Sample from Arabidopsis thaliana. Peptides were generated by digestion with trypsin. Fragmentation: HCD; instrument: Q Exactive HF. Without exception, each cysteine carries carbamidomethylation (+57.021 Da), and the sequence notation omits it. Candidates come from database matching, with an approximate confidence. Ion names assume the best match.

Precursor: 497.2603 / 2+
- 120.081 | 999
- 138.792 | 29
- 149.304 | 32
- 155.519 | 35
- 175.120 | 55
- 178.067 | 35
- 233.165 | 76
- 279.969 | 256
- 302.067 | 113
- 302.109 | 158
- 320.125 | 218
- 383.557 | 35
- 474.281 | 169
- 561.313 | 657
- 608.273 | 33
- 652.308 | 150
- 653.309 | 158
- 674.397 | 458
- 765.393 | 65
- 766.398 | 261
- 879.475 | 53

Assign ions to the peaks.
- 120.081: imm(F)
- 175.120: y1
- 302.109: b3-H2O
- 320.125: b3
- 474.281: y3
- 561.313: y4
- 674.397: y5

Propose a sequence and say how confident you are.
DGFISWLR
How sure: 0.98

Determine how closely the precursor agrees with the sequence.
Calculation gives m/z 497.2613, hence an error of -1.9 ppm.

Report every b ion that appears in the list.
b3.